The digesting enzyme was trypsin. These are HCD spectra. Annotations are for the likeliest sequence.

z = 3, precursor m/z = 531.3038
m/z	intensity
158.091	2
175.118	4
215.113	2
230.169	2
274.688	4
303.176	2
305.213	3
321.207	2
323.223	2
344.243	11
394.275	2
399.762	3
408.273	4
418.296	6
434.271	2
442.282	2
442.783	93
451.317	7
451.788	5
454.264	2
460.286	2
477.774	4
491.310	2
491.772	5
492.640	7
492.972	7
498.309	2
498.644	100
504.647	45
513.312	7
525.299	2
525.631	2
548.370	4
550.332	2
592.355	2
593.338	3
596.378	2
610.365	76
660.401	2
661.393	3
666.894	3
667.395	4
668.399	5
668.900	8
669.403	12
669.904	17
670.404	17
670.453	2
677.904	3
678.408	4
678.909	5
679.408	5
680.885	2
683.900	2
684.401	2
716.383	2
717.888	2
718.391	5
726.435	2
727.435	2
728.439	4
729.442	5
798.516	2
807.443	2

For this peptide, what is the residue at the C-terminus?
It is arginine (R).

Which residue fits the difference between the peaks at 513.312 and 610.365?
The spacing comes out at 97.053. That corresponds to proline (P), residue mass 97.053.

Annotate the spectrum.
175.118 → y1
303.176 → y3
513.312 → y5
610.365 → y6
418.296 → b1
344.243 → b3(2+)
408.273 → b4(2+)
491.772 → b5(2+)
680.885 → b9(2+)
158.091 → y1-NH3
215.113 → y2-NH3
593.338 → y6-NH3
807.443 → y8-H3PO4
670.453 → b3-NH3
798.516 → b4-NH3
399.762 → b4-NH3(2+)
442.783 → b5-H3PO4(2+)
491.310 → b6-H3PO4(2+)
596.378 → b8-H3PO4(2+)
660.401 → b10-H3PO4(2+)
498.644 → precursor-H3PO4(3+)
525.299 → precursor-H2O(3+)
525.631 → precursor-NH3(3+)
305.213 → tag ion

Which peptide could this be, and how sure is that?
* (tmtpro)-LLRQS(ph)PPLAGR (confidence 0.99)

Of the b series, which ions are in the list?
b1, b3, b4, b5 and b9.

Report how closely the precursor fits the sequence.
We calculate m/z 531.3050, so the error is -2.3 ppm.